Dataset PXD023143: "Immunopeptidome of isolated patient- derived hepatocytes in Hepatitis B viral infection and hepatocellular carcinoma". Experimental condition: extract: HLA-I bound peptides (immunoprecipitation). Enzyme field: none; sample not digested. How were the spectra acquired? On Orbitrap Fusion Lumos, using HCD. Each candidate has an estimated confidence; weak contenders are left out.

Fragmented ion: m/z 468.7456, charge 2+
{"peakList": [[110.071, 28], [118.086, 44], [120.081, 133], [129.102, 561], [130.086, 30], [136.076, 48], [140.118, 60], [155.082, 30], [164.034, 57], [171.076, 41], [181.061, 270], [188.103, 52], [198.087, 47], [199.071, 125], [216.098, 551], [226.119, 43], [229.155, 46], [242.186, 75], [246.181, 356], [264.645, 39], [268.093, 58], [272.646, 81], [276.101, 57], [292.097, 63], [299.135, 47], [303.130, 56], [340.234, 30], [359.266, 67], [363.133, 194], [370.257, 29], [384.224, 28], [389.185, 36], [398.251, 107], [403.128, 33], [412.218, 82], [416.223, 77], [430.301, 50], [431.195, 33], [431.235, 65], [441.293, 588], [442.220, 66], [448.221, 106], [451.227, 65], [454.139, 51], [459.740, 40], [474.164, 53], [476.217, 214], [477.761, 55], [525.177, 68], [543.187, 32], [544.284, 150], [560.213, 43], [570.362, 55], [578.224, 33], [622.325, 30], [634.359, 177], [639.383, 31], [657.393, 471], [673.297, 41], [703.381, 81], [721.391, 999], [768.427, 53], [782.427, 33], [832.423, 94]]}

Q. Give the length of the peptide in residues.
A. 9 amino acid residues.

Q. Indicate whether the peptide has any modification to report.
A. Yes, modified as follows: oxidation on M5.

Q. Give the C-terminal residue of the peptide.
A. The residue is valine (V).

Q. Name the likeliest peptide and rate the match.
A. SQSGM[+15.9949]ALKV (99%)

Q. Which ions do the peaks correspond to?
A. 118.09 y1, 246.18 y2, 359.27 y3, 430.30 y4, 634.36 y6, 721.39 y7, 216.10 b2, 303.13 b3, 578.22 b6, 229.16 y2-NH3, 570.36 y6-CH4SO, 657.39 y7-CH4SO, 703.38 y7-H2O, 832.42 y8-NH3, 416.22 y8-H2O++, 198.09 b2-H2O, 199.07 b2-NH3, 560.21 b6-H2O, 673.30 b7-H2O, 188.10 a2, 459.74 precursor-H2O++, 276.10 int. GM[+15.9949]A, 292.10 int. SGM[+15.9949], 363.13 int. SGM[+15.9949]A, 389.19 int. GM[+15.9949]AL

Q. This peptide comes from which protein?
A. Retinoic acid-induced protein 2 (RAI2, Q9Y5P3), residues 65 to 73.

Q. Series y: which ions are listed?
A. y1, y2, y3, y4, y6 and y7.

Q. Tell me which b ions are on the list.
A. b2, b3 and b6.

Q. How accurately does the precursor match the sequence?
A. Referenced to the computed m/z of 468.7446, the error is +2.2 ppm.